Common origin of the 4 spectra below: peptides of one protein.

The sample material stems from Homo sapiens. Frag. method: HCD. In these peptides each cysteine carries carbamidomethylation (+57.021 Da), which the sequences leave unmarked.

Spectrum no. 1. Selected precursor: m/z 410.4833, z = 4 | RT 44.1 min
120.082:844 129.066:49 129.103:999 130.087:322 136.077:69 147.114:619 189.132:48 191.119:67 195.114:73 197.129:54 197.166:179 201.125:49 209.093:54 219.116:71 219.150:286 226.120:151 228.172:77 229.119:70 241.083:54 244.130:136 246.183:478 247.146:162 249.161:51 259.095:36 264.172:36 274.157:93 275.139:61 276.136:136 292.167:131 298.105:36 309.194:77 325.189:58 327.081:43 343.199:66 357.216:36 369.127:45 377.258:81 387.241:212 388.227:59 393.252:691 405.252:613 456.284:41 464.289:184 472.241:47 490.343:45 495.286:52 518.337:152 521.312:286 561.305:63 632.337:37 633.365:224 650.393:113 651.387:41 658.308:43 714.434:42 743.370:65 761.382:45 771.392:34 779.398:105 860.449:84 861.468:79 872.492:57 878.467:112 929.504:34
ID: KYILDKVEEGAFVK
Match confidence: 99%
Fragment matches:
ion	m/z
Imm-F	120.08
internal-GA	129.07
y1-H2O	129.10
y1-NH3	130.09
Imm-Y	136.08
y1	147.11
internal-AF-CO	191.12
y3^2	197.13
internal-LD-CO	201.13
internal-AF	219.12
internal-FV-CO	219.15
y2-H2O	228.17
internal-LD	229.12
internal-EE-H2O	241.08
internal-DK	244.13
y2	246.18
internal-FV	247.15
internal-EE	259.10
a2	264.17
b2-H2O	274.16
b2-NH3	275.14
internal-GAF	276.14
b2	292.17
internal-DKV	343.20
internal-LDK	357.22
a3	377.26
b3-H2O	387.24
b3-NH3	388.23
y3	393.25
b3	405.25
internal-LDKV	456.28
y4	464.29
internal-DKVE	472.24
a4	490.34
b8^2	495.29
b4	518.34
y5	521.31
b5	633.37
y7-H2O	761.38
y7	779.40
y8-H2O	860.45
y8	878.47

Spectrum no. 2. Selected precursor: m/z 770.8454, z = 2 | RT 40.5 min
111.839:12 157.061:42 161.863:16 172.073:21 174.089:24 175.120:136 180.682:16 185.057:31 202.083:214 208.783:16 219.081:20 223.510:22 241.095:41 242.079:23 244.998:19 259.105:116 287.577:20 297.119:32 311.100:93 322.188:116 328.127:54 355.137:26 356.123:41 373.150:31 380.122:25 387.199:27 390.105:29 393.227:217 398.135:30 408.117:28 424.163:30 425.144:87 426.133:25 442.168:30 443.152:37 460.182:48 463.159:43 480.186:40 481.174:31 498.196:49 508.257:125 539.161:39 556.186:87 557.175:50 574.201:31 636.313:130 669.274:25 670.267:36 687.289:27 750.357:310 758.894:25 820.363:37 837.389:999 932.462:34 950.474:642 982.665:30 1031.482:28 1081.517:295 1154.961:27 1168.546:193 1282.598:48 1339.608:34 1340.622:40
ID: SNGNSMLSNQDAFR
Match confidence: 99%
Fragment matches:
ion	m/z
internal-NG	172.07
a2	174.09
y1	175.12
b2-NH3	185.06
b2	202.08
internal-SM	219.08
b3-H2O	241.10
b3-NH3	242.08
b3	259.11
y2	322.19
b4-H2O	355.14
b4-NH3	356.12
b4	373.15
y3	393.23
b5-H2O	442.17
b5-NH3	443.15
b5	460.18
y4	508.26
b6-NH3	574.20
y5	636.31
y6	750.36
y7-NH3	820.36
y7	837.39
y8-H2O	932.46
y8	950.47
y9	1081.52
y10	1168.55
y11	1282.60
y12	1339.61
y12+i	1340.62

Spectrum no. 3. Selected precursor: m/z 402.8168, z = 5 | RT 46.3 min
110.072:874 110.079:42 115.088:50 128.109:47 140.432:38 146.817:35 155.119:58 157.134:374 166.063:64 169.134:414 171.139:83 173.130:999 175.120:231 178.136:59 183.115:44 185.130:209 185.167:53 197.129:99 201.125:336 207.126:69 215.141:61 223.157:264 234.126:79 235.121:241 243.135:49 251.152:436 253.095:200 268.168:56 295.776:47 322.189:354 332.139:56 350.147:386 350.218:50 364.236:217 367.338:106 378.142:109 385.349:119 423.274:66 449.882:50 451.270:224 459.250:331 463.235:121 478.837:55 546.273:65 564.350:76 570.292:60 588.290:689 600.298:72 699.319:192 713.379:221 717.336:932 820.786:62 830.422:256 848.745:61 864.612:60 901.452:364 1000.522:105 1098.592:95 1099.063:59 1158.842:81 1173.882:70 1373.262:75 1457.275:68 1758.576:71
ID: TVLHIPHDPVALEEHFR
Match confidence: 99%
Fragment matches:
ion	m/z
Imm-H	110.07
internal-AL-CO	157.13
internal-PV-CO	169.13
a2	173.13
y1	175.12
b2-H2O	183.12
internal-AL	185.13
internal-PV	197.13
b2	201.13
internal-PH-CO	207.13
internal-LE-CO	215.14
internal-LH-CO	223.16
internal-PH	235.12
internal-LE	243.14
internal-LH	251.15
internal-HD	253.10
internal-PVA	268.17
y2	322.19
internal-PHD	350.15
internal-VLH	350.22
internal-LHI	364.24
a4	423.27
b4	451.27
y3	459.25
internal-IPHD	463.24
internal-PHDPV	546.27
b5	564.35
y4	588.29
y5-H2O	699.32
y5	717.34
y6	830.42
y7	901.45
y8	1000.52

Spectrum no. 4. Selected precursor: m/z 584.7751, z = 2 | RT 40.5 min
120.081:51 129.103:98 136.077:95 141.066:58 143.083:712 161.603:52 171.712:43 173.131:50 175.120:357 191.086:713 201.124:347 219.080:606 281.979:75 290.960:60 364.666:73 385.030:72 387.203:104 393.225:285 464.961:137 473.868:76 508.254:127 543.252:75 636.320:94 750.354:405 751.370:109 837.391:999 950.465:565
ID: SMLSNQDAFR
Match confidence: 99%
Fragment matches:
ion	m/z
Imm-F	120.08
internal-LS-CO	173.13
y1	175.12
a2	191.09
internal-LS	201.12
b2	219.08
y3	393.23
y4	508.25
y5	636.32
y6	750.35
y7	837.39
y8	950.47

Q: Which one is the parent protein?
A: Differentially expressed in FDCP 6 homolog (DEF6, Q9H4E7).

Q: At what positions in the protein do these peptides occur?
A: TVLHIPHDPVALEEHFR (40-56), KYILDKVEEGAFVK (74-87), SNGNSMLSNQDAFR (107-120), SMLSNQDAFR (111-120).

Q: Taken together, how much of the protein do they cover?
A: A total of 45 of 631 residues (7%).